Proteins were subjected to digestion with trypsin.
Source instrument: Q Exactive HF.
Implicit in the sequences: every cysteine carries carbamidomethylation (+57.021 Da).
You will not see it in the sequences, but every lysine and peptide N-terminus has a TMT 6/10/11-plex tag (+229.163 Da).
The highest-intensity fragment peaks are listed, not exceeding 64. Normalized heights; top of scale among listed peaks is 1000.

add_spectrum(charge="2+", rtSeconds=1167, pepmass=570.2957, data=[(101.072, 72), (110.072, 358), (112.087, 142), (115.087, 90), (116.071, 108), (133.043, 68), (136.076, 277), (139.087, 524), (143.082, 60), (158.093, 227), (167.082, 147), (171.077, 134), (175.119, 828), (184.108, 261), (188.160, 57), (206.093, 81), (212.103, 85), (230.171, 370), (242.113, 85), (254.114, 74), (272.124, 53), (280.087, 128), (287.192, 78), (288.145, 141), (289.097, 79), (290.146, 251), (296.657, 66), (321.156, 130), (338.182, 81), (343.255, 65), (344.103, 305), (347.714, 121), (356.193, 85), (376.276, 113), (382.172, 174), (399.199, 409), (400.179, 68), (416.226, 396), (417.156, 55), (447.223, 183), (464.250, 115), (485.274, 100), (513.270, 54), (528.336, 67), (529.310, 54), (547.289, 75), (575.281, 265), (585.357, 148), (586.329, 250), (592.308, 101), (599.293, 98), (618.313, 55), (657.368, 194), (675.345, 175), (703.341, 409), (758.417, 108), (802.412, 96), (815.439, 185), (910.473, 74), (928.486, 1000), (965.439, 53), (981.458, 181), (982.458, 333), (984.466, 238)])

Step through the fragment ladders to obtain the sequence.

The precursor ion (m/z 570.2957, charge 2+) has a neutral mass of 1138.577 Da.

b series from the N-terminal end, starting value H+ (1.007):
b1 287.192: +286.185 = G with the terminal +229.16
b2 447.223: +160.031 = C(+57.02)
b3 575.281: +128.058 = Q
b4 703.341: +128.060 = Q
b5 802.412: +99.071 = V
What is left from the last b ion to MH+ less water: 319.16 = a gap consistent with R + Y

These steps get as far as GCQQV<gap 319.16>, leaving the gaps open.

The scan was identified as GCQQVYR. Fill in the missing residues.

- YR: calculated 319.164, observed 319.16
Total: 1138.576 Da calculated, 1138.577 Da from the precursor.

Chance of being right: 0.99
Labelled peaks: {"175.119": "y1", "338.182": "y2", "287.192": "b1", "447.223": "b2", "575.281": "b3", "703.341": "b4", "802.412": "b5", "158.093": "y1-NH3", "321.156": "y2-NH3", "547.289": "a3", "675.345": "a4", "356.193": "int. QQV", "417.156": "int. CQQ", "101.072": "immonium Q", "112.087": "immonium R-NH3", "133.043": "immonium C(cam)", "136.076": "immonium Y", "230.171": "cleaved tag"}